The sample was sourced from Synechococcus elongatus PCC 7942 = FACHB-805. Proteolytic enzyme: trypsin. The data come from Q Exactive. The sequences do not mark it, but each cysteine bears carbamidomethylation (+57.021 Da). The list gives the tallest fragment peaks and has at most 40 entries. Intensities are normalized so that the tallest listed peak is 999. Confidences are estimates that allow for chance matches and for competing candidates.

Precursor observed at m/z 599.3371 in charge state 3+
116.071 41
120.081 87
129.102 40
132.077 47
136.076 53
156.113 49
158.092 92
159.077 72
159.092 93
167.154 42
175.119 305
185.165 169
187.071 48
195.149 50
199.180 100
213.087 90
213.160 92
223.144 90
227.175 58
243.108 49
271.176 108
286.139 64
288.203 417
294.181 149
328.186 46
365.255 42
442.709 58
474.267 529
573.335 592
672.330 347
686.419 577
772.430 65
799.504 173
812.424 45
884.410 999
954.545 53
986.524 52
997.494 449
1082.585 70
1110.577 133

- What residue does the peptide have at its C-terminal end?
  Arginine, R.

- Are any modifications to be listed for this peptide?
  No, nothing to report.

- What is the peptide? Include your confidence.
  {"ASLREDPDIILVGELR": "very strong, 99%"}

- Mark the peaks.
  884.410 = b8, 573.335 = y5, 686.419 = y6, 474.267 = y4, 997.494 = b9, 288.203 = y2, 672.330 = b6, 175.119 = y1, 799.504 = y7, 185.165 = LV-CO internal, 1110.577 = b10, 271.176 = y2-NH3, 199.180 = II-CO internal, 158.092 = y1-NH3, 213.160 = LV internal, 213.087 = DP internal, 159.077 = b2, 1082.585 = a10, 286.139 = VGE internal, 442.709 = b8^2+, 227.175 = II internal, 187.071 = GE internal